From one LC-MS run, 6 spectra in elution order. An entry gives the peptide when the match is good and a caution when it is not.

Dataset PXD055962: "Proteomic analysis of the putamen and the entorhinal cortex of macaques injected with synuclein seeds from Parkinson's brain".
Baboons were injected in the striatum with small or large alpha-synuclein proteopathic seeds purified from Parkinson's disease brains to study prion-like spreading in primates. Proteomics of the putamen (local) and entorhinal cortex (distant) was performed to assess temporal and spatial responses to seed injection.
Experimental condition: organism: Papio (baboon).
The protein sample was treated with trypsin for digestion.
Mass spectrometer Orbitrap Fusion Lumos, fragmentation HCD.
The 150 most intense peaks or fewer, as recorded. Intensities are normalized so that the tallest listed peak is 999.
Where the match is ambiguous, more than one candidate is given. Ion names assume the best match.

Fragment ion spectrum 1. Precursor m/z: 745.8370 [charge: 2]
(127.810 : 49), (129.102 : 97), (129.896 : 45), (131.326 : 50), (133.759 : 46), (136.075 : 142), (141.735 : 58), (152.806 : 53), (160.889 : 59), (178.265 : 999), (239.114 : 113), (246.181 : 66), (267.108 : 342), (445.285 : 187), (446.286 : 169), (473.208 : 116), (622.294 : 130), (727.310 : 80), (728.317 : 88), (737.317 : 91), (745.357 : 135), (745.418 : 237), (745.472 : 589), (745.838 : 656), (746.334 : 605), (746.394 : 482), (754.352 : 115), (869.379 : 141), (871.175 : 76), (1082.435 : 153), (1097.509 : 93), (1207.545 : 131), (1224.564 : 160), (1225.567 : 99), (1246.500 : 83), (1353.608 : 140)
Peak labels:
745.838 precursor^2
746.334 precursor^2 iso1
267.108 b2
1224.564 y11
1082.435 b10
136.075 imm. Y
869.379 y8
1353.608 y12
1207.545 y11-NH3
622.294 b5
754.352 y7
239.114 a2
1225.567 y11 iso1
129.102 y1-H2O
737.317 b6
246.181 y2
Likeliest peptide: HEQNIDC[Propionamide]GGGYVK (0.70)
Measured neutral mass: 1489.659 Da

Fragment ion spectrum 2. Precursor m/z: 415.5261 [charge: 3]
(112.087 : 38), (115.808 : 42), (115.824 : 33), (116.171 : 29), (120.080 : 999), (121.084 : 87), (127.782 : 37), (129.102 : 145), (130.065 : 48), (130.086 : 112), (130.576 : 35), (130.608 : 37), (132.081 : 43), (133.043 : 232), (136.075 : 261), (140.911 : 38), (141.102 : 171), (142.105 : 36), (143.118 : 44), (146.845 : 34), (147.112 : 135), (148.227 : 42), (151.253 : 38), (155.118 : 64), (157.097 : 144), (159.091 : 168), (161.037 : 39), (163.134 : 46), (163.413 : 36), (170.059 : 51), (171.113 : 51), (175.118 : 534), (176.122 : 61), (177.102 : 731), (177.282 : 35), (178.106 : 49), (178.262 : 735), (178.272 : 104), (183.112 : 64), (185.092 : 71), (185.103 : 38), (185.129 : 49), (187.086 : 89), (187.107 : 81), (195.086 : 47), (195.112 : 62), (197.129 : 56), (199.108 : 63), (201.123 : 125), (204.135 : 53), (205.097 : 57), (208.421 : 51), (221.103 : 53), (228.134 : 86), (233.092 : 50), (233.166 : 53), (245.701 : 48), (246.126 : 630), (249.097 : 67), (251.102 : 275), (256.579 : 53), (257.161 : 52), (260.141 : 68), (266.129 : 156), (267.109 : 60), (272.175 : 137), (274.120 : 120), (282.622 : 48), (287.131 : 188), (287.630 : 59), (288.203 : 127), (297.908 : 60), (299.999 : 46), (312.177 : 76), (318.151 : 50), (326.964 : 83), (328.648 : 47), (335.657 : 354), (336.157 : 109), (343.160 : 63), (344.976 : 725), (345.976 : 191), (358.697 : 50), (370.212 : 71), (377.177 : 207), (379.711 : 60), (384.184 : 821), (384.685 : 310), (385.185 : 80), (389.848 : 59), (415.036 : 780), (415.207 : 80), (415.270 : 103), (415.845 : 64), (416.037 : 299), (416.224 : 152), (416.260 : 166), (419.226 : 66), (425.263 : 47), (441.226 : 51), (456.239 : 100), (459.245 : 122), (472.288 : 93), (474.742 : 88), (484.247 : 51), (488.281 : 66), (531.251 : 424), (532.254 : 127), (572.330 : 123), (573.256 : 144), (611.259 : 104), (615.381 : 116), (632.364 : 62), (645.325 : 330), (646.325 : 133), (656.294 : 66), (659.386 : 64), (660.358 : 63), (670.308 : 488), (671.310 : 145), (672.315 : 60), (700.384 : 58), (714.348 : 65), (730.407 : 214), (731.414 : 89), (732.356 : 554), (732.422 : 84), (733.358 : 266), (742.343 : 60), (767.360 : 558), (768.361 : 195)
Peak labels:
120.080 imm. F
384.184 y6^2
177.102 a2
767.360 y6
175.118 y1
670.308 y5
335.657 y5^2
384.685 y6^2 iso1
133.043 imm. C(cam)
768.361 y6 iso1
287.131 y4^2
671.310 y5 iso1
573.256 y4
336.157 y5^2 iso1
187.086 b2-H2O
121.084 imm. F iso1
385.185 y6^2 iso2
176.122 y1 iso1
672.315 y5 iso2
287.630 y4^2 iso1
205.097 b2
178.106 a2 iso1
112.087 imm. R-NH3
Likeliest peptide: GFC[Carbamidomethyl]LPPHC[Propionamide]SR (0.60)
Measured neutral mass: 1243.556 Da

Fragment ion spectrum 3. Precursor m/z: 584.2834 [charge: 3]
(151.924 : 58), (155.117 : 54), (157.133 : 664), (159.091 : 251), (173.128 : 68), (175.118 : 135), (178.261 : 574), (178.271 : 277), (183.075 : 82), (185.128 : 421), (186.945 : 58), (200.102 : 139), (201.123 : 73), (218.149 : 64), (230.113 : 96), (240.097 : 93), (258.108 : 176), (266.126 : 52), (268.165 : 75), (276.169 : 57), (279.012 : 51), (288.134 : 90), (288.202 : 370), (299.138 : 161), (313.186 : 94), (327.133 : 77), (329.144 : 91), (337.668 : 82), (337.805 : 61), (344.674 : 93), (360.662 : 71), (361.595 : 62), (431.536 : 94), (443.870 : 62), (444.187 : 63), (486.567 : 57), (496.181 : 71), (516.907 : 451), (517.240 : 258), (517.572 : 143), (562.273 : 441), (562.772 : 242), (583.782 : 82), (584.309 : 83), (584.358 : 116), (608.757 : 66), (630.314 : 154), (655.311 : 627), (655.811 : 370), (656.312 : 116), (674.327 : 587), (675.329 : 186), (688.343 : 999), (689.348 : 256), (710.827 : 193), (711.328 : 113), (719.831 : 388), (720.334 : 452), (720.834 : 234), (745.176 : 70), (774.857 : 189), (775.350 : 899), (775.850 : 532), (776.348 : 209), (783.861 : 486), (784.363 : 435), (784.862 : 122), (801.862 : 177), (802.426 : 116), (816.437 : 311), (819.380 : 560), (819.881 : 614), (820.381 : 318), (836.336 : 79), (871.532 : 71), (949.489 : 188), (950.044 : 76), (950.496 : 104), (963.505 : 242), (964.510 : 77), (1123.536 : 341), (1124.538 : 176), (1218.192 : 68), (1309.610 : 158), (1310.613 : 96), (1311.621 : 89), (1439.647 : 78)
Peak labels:
688.343 y5
775.350 y11-NH3^2
157.133 a2
655.311 y9^2
819.881 y12^2 iso1
819.380 y12^2
775.850 y11-NH3^2 iso1
783.861 y11^2
720.334 y10^2 iso1
562.273 y8^2
784.363 y11^2 iso1
185.128 b2
719.831 y10^2
655.811 y9^2 iso1
288.202 y2
1123.536 y8
820.381 y12^2 iso2
816.437 y6
689.348 y5 iso1
159.091 imm. W
562.772 y8^2 iso1
963.505 y7
720.834 y10^2 iso2
776.348 y11-NH3^2 iso2
710.827 y10-H2O^2
774.857 y11-H2O^2
1124.538 y8 iso1
258.108 int QE
1309.610 y9
200.102 int AQ
175.118 y1
784.862 y11^2 iso2
656.312 y9^2 iso2
711.328 y10-H2O^2 iso1
230.113 int QE-CO
1310.613 y9 iso1
313.186 b3
344.674 y5^2
240.097 int QE-H2O
329.144 int AQE
1311.621 y9 iso2
964.510 y7 iso1
444.187 int QEW
276.169 int FK
Likeliest peptide: LAQEWC[Carbamidomethyl]FKPC[Carbamidomethyl]E[Methyl]IR (0.70); LAQEWC[Carbamidomethyl]FK[Methyl]PC[Carbamidomethyl]EIR (0.15)
The peaks do not settle the modification site.
Measured neutral mass: 1749.828 Da

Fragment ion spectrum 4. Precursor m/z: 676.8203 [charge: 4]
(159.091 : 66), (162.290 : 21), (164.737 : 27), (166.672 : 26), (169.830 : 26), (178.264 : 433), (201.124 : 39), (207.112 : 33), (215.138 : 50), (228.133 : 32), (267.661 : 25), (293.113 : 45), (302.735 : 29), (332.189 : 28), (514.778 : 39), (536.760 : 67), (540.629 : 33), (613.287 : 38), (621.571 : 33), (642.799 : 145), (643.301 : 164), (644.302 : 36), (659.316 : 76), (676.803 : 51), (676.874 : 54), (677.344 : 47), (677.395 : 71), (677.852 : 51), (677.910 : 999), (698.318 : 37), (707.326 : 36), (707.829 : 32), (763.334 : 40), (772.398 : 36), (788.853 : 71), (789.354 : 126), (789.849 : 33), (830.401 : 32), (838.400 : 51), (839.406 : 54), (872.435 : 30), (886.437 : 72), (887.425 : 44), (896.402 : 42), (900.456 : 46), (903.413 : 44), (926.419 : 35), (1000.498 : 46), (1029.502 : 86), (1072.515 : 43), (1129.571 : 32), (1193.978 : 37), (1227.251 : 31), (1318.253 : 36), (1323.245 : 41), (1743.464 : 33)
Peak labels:
643.301 y11^2 iso1
642.799 y11^2
789.354 y13^2 iso1
1029.502 b8
659.316 b5
886.437 y8
788.853 y13^2
536.760 y9^2
159.091 imm. W
900.456 b7
1072.515 y9
698.318 y12-H2O^2
772.398 b6
707.326 y12^2
789.849 y13^2 iso2
707.829 y12^2 iso1
332.189 y3
Likeliest peptide: KLNE[Methyl]C[Carbamidomethyl]LQEVYEPDWPGRDEANK (0.30); K[Methyl]LNEC[Carbamidomethyl]LQEVYEPDWPGRDEANK (0.10)
The peaks do not settle the modification site.
Measured neutral mass: 2703.252 Da

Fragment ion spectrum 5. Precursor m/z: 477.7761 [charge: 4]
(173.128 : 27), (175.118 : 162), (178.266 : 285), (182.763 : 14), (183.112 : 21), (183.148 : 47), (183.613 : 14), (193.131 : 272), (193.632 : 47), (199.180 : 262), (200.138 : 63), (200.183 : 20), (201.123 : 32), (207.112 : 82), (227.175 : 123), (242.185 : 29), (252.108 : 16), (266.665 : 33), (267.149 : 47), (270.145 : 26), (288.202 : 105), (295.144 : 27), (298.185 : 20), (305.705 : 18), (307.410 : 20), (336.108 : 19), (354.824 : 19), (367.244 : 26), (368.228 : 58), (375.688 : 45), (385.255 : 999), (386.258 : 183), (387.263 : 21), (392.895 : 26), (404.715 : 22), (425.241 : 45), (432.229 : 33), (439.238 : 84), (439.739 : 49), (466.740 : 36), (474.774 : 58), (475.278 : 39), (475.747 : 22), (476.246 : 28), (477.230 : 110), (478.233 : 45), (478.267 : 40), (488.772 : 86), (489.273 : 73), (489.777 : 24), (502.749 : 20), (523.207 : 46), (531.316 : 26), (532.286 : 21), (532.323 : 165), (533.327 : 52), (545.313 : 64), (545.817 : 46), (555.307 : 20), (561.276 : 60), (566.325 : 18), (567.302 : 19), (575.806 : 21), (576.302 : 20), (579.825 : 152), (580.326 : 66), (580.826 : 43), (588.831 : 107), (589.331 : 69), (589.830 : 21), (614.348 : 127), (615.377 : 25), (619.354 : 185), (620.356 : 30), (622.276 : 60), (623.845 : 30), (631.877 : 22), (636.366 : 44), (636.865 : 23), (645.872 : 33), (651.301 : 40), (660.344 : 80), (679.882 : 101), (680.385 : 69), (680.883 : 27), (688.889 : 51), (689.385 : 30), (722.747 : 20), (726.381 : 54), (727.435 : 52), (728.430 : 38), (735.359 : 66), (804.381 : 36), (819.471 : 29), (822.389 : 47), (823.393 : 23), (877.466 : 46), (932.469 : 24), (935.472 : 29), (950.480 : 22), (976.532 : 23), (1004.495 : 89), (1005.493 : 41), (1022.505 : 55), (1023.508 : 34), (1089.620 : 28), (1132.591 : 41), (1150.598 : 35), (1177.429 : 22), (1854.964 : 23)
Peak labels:
385.255 y3
193.131 y3^2
199.180 a2
619.354 y5
386.258 y3 iso1
532.323 y4
175.118 y1
579.825 b10-H2O^2
227.175 b2
588.831 b10^2
288.202 y2
679.882 b12-H2O^2
488.772 b8^2
439.238 b7^2
489.273 b8^2 iso1
680.385 b12-H2O^2 iso1
589.331 b10^2 iso1
580.326 b10-H2O^2 iso1
545.313 b9^2
368.228 y3-NH3
533.327 y4 iso1
688.889 b12^2
439.739 b7^2 iso1
193.632 y3^2 iso1
877.466 b7
545.817 b9^2 iso1
636.366 b11-H2O^2
580.826 b10-H2O^2 iso2
266.665 y4^2
201.123 int LS
620.356 y5 iso1
689.385 b12^2 iso1
819.471 y7
1089.620 b9
173.128 int LS-CO
680.883 b12-H2O^2 iso2
367.244 y3-H2O
489.777 b8^2 iso2
636.865 b11-H2O^2 iso1
976.532 b8
387.263 y3 iso2
589.830 b10^2 iso2
183.112 int LS-H2O
200.183 a2 iso1
252.108 int NH
Likeliest peptide: IIK[Methyl]PC[Carbamidomethyl]NHVLSLSFPIR (0.80)
Measured neutral mass: 1907.075 Da

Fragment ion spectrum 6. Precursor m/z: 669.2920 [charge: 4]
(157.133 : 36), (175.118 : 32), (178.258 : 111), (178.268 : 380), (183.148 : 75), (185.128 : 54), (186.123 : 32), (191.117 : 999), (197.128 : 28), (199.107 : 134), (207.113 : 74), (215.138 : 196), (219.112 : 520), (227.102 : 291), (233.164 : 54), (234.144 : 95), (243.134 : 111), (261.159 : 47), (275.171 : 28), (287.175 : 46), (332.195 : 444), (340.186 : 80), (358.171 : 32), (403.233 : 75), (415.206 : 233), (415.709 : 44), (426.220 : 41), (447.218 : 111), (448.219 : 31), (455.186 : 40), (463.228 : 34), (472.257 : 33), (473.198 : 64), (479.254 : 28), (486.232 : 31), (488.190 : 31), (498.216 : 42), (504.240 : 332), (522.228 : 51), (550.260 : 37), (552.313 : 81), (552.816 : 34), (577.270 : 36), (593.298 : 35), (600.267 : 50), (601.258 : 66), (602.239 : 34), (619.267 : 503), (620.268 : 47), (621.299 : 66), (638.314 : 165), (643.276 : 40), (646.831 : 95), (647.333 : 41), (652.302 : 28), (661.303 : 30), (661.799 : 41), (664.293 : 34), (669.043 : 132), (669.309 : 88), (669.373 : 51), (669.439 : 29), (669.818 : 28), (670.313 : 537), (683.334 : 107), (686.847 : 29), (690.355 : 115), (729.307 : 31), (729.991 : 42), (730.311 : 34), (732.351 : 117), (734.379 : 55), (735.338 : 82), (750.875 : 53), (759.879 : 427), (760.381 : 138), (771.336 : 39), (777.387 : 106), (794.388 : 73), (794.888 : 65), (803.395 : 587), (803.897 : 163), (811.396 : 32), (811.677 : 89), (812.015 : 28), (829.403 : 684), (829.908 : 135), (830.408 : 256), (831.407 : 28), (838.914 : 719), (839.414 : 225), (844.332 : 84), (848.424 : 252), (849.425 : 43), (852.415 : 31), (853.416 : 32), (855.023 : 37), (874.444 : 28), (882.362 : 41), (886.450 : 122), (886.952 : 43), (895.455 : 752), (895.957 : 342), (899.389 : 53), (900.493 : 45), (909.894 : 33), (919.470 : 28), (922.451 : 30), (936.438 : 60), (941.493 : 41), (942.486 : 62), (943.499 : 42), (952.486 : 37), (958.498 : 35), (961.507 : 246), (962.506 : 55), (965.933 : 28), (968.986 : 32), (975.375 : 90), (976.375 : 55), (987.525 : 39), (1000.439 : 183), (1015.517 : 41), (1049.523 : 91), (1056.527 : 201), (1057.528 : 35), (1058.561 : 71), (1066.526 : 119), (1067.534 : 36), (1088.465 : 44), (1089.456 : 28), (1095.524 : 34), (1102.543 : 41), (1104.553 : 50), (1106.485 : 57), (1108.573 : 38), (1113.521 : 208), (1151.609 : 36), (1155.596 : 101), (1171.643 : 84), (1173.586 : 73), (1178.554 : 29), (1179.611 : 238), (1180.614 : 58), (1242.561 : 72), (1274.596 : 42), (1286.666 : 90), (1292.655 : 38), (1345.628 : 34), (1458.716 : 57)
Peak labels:
215.138 a2
243.134 b2
975.375 y8
844.332 y7
976.375 y8 iso1
600.267 y5
1088.465 y9
729.991 y18^3
426.220 y4
175.118 y1
488.190 y8^2
729.307 y6
965.933 y16^2
Likeliest peptide: LEDEEQLAHQYETIMDEC[Propionamide]GHGR (0.40)
Measured neutral mass: 2673.139 Da